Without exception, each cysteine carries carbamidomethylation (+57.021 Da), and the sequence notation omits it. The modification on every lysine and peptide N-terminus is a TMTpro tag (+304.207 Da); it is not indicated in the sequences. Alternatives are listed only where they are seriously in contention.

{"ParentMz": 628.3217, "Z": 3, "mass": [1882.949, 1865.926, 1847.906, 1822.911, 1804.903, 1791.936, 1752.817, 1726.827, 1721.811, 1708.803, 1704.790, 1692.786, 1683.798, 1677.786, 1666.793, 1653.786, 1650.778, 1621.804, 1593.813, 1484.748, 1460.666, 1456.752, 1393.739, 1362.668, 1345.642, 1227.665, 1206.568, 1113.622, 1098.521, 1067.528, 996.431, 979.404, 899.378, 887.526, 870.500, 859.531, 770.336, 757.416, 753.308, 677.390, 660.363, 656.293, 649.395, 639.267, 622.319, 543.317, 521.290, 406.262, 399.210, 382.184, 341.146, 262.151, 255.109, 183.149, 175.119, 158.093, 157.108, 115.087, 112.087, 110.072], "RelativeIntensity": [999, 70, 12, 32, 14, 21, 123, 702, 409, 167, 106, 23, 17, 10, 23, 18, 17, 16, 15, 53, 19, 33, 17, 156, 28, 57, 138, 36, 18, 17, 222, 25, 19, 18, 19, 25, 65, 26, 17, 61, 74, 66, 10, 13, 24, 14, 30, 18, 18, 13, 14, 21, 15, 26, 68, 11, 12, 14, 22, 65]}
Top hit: TDRPIPENPCHSR (near certain, 99%)
Modified residues: only the fixed ones
Elemental formula: C72[13C]7H128N24[15N]2O25S
Calculated monoisotopic mass: 1881.9440 Da
Backbone bonds with an ion: 10 of 12
From protein: NADH dehydrogenase [ubiquinone] 1 alpha subcomplex subunit 8 (NDUFA8, A0A9F2RB69)
Protein positions: 126-138
Species: Python bivittatus
Observed mass: 1881.943 Da
Order taken from the database: P4-I5, P9-C10
Fragment assignments:
| m/z | ion |
|---|---|
| 175.119 | y1+ |
| 262.151 | y2+ |
| 399.210 | y3+ |
| 656.293 | y5+ |
| 770.336 | y6+ |
| 899.378 | y7+ |
| 996.431 | y8+ |
| 1206.568 | y10+ |
| 1362.668 | y11+ |
| 406.262 | b1+ |
| 521.290 | b2+ |
| 677.390 | b3+ |
| 887.526 | b5+ |
| 1113.622 | b7+ |
| 1227.665 | b8+ |
| 1484.748 | b10+ |
| 1621.804 | b11+ |
| 157.108 | y1-H2O+ |
| 158.093 | y1-NH3+ |
| 382.184 | y3-NH3+ |
| 639.267 | y5-NH3+ |
| 753.308 | y6-NH3+ |
| 979.404 | y8-NH3+ |
| 1345.642 | y11-NH3+ |
| 1460.666 | y12-NH3+ |
| 660.363 | b3-NH3+ |
| 757.416 | b4-NH3+ |
| 870.500 | b5-NH3+ |
| 649.395 | a3+ |
| 859.531 | a5+ |
| 1456.752 | a10+ |
| 1593.813 | a11+ |
| 622.319 | precursor-H2O+++ |
| 1882.949 | precursor+ |
| 341.146 | int(PEN) |
| 110.072 | H immonium |
| 112.087 | R-NH3 immonium |

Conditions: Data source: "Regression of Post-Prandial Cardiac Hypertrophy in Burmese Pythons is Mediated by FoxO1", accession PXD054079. The analysed material came from Python bivittatus. Recorded for this sample: material: heart ventricle tissue; mixed: pooled feeding timepoints (TMT multiplex). The digestion used trypsin. Note that the instrument was Q Exactive HF-X. Charge deconvolution was applied to those fragments whose charge was readable.